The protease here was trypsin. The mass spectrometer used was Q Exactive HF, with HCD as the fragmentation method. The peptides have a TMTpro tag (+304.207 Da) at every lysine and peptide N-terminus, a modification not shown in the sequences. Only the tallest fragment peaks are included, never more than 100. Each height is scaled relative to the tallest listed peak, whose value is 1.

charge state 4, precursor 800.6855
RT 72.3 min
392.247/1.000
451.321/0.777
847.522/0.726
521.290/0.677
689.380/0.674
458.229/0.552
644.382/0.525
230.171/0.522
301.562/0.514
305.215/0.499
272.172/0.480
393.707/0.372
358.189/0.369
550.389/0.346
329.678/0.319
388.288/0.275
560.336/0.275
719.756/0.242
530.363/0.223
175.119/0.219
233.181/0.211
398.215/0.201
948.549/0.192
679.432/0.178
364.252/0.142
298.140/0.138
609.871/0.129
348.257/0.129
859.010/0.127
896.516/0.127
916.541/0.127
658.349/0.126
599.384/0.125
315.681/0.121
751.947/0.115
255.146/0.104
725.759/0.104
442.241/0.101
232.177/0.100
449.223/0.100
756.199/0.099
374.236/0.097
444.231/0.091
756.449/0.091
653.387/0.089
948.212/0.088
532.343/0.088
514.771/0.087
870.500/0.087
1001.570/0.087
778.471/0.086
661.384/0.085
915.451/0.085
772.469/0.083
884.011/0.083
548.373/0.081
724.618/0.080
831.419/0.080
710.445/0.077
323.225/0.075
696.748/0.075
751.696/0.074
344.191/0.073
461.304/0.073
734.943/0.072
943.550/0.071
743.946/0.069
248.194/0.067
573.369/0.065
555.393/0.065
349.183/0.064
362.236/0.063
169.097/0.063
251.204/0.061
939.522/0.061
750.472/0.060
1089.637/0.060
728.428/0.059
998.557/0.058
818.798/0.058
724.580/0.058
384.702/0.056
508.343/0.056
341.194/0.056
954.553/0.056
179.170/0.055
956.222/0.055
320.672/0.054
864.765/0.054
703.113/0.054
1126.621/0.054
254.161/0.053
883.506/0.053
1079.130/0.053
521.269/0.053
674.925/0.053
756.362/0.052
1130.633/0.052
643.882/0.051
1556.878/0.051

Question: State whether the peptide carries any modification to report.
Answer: Yes, it is modified: phosphorylation on S7 and phosphorylation on S13.

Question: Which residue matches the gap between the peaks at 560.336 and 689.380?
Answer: Observed difference: 129.044. Matching residue: glutamate (E). Residue mass: 129.043.

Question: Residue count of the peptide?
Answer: 18 residues long.

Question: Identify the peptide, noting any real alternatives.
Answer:
1. SPAEPKS(+79.97)PAEAKS(+79.97)PAEVK (confidence 99%)

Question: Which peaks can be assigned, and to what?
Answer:
y1 451.321
y2 550.389
y3 679.432
y4 750.472
y5 847.522
b1 392.247
b3 560.336
b4 689.380
b6^2 609.871
y6-H3PO4 916.541
y7-H3PO4^2 674.925
y8-H3PO4^2 710.445
y11-H3PO4^2 859.010
b7-H3PO4^2 644.382
b9-H3PO4^2 728.428
a1 364.252
a2 461.304
a3 532.343
a4 661.384
internal PAE 298.140
whole tag 305.215